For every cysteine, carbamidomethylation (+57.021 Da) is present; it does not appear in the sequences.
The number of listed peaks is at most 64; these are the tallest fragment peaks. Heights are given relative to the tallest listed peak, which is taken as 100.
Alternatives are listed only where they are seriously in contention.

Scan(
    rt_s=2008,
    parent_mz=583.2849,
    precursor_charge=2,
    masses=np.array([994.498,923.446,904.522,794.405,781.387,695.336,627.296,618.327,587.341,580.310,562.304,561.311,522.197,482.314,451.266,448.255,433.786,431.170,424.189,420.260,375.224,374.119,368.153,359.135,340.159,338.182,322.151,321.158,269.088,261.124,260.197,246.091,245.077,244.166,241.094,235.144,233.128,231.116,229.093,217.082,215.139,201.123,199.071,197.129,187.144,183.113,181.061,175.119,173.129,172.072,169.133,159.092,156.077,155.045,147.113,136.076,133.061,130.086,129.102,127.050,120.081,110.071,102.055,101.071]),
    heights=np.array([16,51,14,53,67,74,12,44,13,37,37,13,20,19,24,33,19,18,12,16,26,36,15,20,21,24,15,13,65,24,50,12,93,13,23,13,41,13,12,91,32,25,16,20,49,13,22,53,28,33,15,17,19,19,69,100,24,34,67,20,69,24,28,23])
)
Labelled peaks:
| m/z | ion |
|---|---|
| 129.102 | y1-H2O |
| 130.086 | y1-NH3 |
| 136.076 | imm Y |
| 147.113 | y1 |
| 155.045 | b2-NH3 |
| 159.092 | imm W |
| 172.072 | b2 |
| 229.093 | b3 |
| 260.197 | y2 |
| 269.088 | b4-NH3 |
| 359.135 | internal-GWD |
| 368.153 | b5-NH3 |
| 375.224 | y3 |
| 522.197 | internal-YGWD |
| 618.327 | y5 |
| 781.387 | y6 |
| 994.498 | y9 |
Possible identities:
1) GNGGVYGWDLK [near certain, 99%]
Formula: C53H76N14O16 | Monoisotopic mass: 1164.5564 Da | Error: -1.0 ppm | Intensity explained: 33% | Source protein: Dolichol-phosphate mannosyltransferase subunit 1 (DPM1, O60762) | Order taken from the database: G1-N2, G4-V5, G7-W8

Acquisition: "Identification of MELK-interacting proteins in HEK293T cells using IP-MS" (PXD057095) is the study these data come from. The sample was taken from Homo sapiens. Sample conditions: strain: HEK293T; material: cell lysate; extract: anti-FLAG immunoprecipitate, 3×FLAG peptide eluate; time: 48 h after transfection. Proteolysis: trypsin. Instrument: Q Exactive HF, HCD.